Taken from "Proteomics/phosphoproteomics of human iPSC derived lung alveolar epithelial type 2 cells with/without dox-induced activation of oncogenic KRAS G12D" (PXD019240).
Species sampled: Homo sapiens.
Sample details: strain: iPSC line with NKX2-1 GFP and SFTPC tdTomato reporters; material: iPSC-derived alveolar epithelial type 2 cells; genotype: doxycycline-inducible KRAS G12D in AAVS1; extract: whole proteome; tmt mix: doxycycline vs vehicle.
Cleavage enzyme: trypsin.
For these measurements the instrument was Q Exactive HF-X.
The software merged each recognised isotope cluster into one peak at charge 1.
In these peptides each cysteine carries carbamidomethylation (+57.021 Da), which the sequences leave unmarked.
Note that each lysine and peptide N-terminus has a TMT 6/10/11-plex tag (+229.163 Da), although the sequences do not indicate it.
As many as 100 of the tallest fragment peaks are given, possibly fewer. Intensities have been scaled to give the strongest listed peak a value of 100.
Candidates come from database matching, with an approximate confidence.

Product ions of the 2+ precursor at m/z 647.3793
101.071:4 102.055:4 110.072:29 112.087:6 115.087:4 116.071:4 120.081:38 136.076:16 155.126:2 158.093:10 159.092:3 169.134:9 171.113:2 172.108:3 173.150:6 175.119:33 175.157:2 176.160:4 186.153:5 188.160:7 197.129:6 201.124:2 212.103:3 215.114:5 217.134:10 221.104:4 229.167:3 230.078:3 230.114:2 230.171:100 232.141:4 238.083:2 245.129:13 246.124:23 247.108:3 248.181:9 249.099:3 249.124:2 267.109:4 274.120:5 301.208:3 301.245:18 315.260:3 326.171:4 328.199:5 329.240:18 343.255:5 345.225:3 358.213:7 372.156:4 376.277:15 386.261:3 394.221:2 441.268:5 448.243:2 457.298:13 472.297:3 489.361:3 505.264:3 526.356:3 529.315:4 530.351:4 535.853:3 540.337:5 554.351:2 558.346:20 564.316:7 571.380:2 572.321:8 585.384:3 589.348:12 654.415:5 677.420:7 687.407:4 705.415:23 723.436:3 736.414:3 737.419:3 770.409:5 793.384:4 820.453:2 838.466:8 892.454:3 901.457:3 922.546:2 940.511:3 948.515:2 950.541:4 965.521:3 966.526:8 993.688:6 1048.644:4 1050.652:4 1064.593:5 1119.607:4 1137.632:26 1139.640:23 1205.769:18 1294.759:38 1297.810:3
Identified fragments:
  101.071 immonium Q
  112.087 immonium R-NH3
  120.081 immonium F
  158.093 y1-NH3
  175.119 y1
  215.114 y2-NH3
  230.171 whole tag
  232.141 y2
  301.245 a1
  328.199 y3-NH3
  329.240 b1
  345.225 y3
  358.213 int PFL
  457.298 b2
  530.351 a3
  540.337 b3-H2O
  558.346 b3
  572.321 y5-NH3
  589.348 y5
  677.420 a4
  687.407 b4-H2O
  705.415 b4
  736.414 y6
  965.521 y8
Top hit: VQTFPFLGR [firm, 99%]
Modified residues: only the fixed ones | Mass error: -0.3 ppm | Explained intensity: 43% | Backbone bonds with an ion: 7 of 8 | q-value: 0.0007 | Source protein: DNA polymerase delta catalytic subunit (POLD1, P28340) | Position in protein: 415-423 | Residues whose order the peaks leave open: P5-F6